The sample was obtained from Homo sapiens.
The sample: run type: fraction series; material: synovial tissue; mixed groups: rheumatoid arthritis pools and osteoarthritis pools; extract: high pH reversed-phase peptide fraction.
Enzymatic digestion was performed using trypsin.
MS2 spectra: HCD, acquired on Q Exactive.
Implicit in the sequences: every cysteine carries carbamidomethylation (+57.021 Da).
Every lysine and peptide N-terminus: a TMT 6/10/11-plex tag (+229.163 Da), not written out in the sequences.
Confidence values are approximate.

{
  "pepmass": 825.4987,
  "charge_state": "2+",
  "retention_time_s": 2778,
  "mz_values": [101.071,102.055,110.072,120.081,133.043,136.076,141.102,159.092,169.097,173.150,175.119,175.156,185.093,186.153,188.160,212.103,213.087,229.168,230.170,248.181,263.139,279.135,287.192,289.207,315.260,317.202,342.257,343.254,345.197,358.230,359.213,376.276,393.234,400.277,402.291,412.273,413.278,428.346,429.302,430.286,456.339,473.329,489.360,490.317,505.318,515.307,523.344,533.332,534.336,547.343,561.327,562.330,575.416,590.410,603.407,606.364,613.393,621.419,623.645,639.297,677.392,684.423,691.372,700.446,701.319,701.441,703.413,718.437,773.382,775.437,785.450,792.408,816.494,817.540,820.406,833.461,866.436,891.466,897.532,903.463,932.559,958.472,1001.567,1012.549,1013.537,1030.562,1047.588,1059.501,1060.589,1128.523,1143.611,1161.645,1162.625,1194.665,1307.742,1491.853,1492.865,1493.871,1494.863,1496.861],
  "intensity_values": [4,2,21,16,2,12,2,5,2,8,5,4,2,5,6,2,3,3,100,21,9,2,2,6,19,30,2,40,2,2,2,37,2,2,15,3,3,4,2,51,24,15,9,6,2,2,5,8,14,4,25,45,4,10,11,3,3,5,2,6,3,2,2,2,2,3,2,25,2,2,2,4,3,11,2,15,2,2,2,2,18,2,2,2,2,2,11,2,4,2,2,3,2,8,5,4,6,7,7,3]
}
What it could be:
- LLFN[Deamidated]DVQTLK, probability 0.99
Mods: deamidation on N4
Molecular formula: C71[13C]8H130N14[15N]2O21
Theoretical neutral mass: 1648.9806 Da
Cleavages seen: 8 of 9
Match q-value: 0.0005
Protein's organism: Homo sapiens
Order not shown by the fragments: V6-Q7
Peak assignments:
mz,ion
101.071,immonium Q
120.081,immonium F
230.170,cleaved tag
315.260,a1
343.254,b1
376.276,y1
428.346,a2
456.339,b2
489.360,y2
575.416,a3
590.410,y3
603.407,b3
701.441,y4-NH3
718.437,b4
816.494,parent-H2O(2+)
817.540,y5
833.461,b5
932.559,y6
1030.562,y7-NH3
1047.588,y7
1060.589,b7
1161.645,b8
1194.665,y8
1307.742,y9